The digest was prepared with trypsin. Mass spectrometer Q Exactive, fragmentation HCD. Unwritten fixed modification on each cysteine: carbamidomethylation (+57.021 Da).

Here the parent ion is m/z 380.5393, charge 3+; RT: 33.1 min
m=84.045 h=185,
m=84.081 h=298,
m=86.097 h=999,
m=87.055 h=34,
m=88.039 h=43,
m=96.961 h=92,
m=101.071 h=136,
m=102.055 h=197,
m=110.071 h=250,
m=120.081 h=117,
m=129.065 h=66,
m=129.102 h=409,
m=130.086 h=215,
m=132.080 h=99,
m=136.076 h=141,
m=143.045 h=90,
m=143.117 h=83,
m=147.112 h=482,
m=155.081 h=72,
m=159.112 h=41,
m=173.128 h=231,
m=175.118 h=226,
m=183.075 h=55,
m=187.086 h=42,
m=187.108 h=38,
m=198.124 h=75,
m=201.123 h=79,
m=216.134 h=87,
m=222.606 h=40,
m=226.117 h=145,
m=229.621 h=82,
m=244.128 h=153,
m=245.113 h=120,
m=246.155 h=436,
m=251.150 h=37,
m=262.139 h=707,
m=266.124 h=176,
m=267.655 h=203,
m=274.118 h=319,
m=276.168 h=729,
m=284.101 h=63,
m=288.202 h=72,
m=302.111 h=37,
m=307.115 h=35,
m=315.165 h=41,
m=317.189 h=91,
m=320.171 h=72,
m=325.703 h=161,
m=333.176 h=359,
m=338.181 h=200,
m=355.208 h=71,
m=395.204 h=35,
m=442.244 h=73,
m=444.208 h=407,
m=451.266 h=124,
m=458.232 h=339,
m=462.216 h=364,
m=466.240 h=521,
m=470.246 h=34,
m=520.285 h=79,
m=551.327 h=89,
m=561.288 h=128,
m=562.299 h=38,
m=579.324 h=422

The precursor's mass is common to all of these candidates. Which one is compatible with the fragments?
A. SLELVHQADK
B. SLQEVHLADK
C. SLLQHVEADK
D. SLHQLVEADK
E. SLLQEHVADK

Result: D, SLHQLVEADK.

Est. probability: 0.99
Labelled peaks:
y1: 147.112
y2: 262.139
y3: 333.176
y4: 462.216
y5: 561.288
y8^2: 470.246
b2: 201.123
b3: 338.181
b4: 466.240
b5: 579.324
y1-18: 129.102
y1-17: 130.086
y2-18: 244.128
y2-17: 245.113
y3-18: 315.165
y4-18: 444.208
y4-18^2: 222.606
b3-18: 320.171
b5-17: 562.299
a2: 173.128
a5: 551.327
int. LH: 251.150
int. HQ: 266.124
Imm-E-18: 84.045
Imm-K-17: 84.081
Imm-L/I: 86.097
Imm-D: 88.039
Imm-Q: 101.071
Imm-E: 102.055
Imm-H: 110.071